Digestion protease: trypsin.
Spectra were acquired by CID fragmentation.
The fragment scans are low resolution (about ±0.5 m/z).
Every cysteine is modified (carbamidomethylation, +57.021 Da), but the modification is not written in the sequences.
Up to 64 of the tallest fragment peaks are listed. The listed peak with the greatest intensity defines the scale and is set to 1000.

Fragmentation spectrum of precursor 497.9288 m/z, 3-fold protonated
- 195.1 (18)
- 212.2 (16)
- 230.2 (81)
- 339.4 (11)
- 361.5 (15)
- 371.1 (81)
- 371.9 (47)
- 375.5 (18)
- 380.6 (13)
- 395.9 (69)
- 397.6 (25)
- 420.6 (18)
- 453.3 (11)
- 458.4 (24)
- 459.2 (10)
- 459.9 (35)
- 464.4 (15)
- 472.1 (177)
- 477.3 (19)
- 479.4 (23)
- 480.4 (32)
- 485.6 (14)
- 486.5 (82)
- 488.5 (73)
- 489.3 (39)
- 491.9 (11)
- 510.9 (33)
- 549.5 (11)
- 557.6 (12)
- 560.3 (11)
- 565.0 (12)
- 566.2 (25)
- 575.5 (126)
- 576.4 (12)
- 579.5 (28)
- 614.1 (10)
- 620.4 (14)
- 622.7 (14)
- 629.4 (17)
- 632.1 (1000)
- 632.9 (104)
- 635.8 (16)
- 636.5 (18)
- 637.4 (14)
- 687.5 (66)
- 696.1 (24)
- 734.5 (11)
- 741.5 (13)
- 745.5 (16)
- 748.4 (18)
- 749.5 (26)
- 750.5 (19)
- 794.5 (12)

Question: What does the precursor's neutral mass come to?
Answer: 1490.765 Da, where the mass equals 3 times (m/z − 1.00728).

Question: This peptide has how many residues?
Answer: Number of residues: 12.

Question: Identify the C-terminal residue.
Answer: Lysine, written K.

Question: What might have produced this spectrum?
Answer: TQIETELKEICK (0.99)

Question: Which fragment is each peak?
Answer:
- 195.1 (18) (unassigned)
- 212.2 (16) (unassigned)
- 230.2 (81) (b2)
- 339.4 (11) (unassigned)
- 361.5 (15) (unassigned)
- 371.1 (81) (unassigned)
- 371.9 (47) (unassigned)
- 375.5 (18) (unassigned)
- 380.6 (13) (unassigned)
- 395.9 (69) (y6 2+)
- 397.6 (25) (unassigned)
- 420.6 (18) (unassigned)
- 453.3 (11) (unassigned)
- 458.4 (24) (unassigned)
- 459.2 (10) (unassigned)
- 459.9 (35) (unassigned)
- 464.4 (15) (unassigned)
- 472.1 (177) (b4 or b8 2+)
- 477.3 (19) (unassigned)
- 479.4 (23) (unassigned)
- 480.4 (32) (unassigned)
- 485.6 (14) (unassigned)
- 486.5 (82) (unassigned)
- 488.5 (73) (unassigned)
- 489.3 (39) (unassigned)
- 491.9 (11) (unassigned)
- 510.9 (33) (y8 2+)
- 549.5 (11) (unassigned)
- 557.6 (12) (unassigned)
- 560.3 (11) (unassigned)
- 565.0 (12) (unassigned)
- 566.2 (25) (unassigned)
- 575.5 (126) (y9 2+)
- 576.4 (12) (unassigned)
- 579.5 (28) (unassigned)
- 614.1 (10) (unassigned)
- 620.4 (14) (unassigned)
- 622.7 (14) (unassigned)
- 629.4 (17) (unassigned)
- 632.1 (1000) (y10 2+)
- 632.9 (104) (unassigned)
- 635.8 (16) (unassigned)
- 636.5 (18) (unassigned)
- 637.4 (14) (unassigned)
- 687.5 (66) (unassigned)
- 696.1 (24) (y11 2+)
- 734.5 (11) (unassigned)
- 741.5 (13) (unassigned)
- 745.5 (16) (unassigned)
- 748.4 (18) (unassigned)
- 749.5 (26) (unassigned)
- 750.5 (19) (unassigned)
- 794.5 (12) (unassigned)